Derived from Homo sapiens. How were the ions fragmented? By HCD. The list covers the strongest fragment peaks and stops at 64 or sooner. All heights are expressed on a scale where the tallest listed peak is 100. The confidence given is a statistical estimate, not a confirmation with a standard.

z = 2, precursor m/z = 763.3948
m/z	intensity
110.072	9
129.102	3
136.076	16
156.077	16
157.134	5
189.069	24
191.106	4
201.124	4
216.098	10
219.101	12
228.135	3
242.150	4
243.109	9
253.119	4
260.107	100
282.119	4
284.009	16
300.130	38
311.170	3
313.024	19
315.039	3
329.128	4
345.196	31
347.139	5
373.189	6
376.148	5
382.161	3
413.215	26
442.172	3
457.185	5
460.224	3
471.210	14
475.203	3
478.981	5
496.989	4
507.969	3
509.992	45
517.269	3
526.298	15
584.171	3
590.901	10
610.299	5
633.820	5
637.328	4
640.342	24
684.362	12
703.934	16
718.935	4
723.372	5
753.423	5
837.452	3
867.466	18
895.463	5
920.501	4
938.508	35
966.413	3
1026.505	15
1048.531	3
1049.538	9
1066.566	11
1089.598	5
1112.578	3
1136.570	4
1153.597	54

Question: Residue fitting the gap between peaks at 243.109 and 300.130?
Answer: The gap equals 57.021 and corresponds to glycine (G), which has a residue mass of 57.021.

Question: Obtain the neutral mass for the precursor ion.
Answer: 1524.775 Da [(m/z − 1.00728) × 2].

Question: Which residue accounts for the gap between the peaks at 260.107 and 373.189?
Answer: Here the gap is 113.082, a match for leucine or isoleucine (L/I) with its residue mass of 113.084.

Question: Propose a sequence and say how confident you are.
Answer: MGAISQANINLIGSH (prob. 0.99)

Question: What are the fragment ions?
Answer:
mz,ion
110.07,Imm-H
156.08,y1
189.07,b2
201.12,internal IS
216.10,internal SQ
228.14,internal NI
242.15,internal GAI
243.11,y2
260.11,b3
282.12,y3-H2O
300.13,y3
345.20,a4
373.19,b4
413.22,y4
460.22,b5
526.30,y5
640.34,y6
753.42,y7
867.47,y8
920.50,y9-H2O
938.51,y9
1049.54,y10-NH3
1066.57,y10
1136.57,y11-NH3
1153.60,y11

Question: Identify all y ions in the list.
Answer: y1, y2, y3, y4, y5, y6, y7, y8, y9, y10 and y11.

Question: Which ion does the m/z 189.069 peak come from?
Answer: The identity of the m/z 189.069 peak is b2: the first 2 residues (MG), charge 1+.

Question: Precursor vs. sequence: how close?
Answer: Theory gives m/z 763.3932; the error is then +2.1 ppm.

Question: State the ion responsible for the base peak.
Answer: The ion b3 gives the peak at m/z 260.107; it corresponds to the first 3 residues (MGA), charge 1+.